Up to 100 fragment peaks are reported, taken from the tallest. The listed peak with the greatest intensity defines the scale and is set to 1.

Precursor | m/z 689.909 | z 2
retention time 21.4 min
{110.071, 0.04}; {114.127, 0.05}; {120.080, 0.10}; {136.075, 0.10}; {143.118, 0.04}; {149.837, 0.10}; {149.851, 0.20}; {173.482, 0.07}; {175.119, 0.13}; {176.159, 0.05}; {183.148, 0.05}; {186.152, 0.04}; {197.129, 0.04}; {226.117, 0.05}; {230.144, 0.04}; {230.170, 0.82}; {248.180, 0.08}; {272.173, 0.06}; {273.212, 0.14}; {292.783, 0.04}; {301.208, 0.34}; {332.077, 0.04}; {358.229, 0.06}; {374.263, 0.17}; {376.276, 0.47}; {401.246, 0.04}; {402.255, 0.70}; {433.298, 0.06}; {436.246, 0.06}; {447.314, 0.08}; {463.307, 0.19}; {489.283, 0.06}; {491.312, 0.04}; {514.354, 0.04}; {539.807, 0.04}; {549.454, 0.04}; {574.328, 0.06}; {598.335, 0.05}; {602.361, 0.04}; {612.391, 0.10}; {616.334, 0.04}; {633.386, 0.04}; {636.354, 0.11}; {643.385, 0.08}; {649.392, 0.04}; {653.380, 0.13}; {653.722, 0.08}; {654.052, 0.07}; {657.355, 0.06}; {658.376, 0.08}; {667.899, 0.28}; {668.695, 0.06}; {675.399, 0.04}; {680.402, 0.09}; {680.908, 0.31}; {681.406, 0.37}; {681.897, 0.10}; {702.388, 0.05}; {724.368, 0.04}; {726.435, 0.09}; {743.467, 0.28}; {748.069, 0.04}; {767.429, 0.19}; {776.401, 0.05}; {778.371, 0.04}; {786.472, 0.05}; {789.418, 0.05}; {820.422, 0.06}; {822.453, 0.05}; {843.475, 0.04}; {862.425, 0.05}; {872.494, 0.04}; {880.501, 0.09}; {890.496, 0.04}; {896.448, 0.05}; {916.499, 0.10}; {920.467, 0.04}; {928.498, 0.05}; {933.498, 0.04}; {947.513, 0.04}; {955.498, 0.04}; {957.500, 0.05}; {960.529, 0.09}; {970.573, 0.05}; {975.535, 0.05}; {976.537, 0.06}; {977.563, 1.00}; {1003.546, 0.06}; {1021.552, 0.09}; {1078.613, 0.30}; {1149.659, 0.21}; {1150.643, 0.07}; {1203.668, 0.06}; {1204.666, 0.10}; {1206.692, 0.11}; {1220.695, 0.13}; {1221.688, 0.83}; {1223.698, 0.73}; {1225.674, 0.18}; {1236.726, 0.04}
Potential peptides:
* (+229.16)-ATPLNW(+3.99)SK(+229.16) (fairly high, 90%)
Molecular formula: C57[13C]8H105N13[15N]2O17 | Calculated mass: 1377.8022 Da | Order taken from the database: none
Peaks accounted for: 230.170 intact tag, 273.212 a1+, 301.208 b1+, 374.263 a2+, 376.276 y1+, 402.255 b2+, 463.307 y2+, 489.283 y6++, 539.807 y7++, 612.391 b4+, 636.354 y3-NH3+, 653.380 y3+, 680.908 prec-H2O++, 681.406 prec-NH3++, 726.435 b5+, 767.429 y4+, 880.501 y5+, 916.499 b6+, 960.529 y6-NH3+, 977.563 y6+, 1003.546 b7+, 1078.613 y7+

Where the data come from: Derived from Chlamydomonas reinhardtii. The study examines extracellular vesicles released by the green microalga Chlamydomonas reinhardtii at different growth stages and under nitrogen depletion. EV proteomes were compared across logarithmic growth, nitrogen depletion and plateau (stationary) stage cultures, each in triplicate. Recorded for this sample: material: extracellular vesicles from culture medium. Protein digestion was performed with trypsin. The measurements used Orbitrap Fusion as the mass spectrometer and HCD for fragmentation.